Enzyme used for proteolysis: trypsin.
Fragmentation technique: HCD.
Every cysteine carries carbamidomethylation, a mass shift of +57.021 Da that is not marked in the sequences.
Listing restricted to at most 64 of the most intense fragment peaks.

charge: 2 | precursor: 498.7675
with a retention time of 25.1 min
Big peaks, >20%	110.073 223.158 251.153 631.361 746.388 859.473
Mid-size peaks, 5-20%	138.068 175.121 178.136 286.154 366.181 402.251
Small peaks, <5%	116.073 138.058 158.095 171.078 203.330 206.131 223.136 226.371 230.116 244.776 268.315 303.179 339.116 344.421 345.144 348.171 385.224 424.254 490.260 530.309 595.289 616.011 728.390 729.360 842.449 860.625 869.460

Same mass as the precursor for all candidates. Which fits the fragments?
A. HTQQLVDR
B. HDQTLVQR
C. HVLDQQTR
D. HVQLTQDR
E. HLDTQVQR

E - HLDTQVQR.

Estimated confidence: 0.99
Peaks accounted for: 110.073 (imm(H)); 158.095 (y1-NH3); 175.121 (y1); 223.158 (a2); 230.116 (int TQ); 251.153 (b2); 286.154 (y2-NH3); 303.179 (y2); 345.144 (int DTQ); 348.171 (b3-H2O); 366.181 (b3); 385.224 (y3-NH3); 402.251 (y3); 490.260 (precursor-NH3++); 530.309 (y4); 595.289 (b5); 631.361 (y5); 729.360 (y6-NH3); 746.388 (y6); 842.449 (y7-NH3); 859.473 (y7)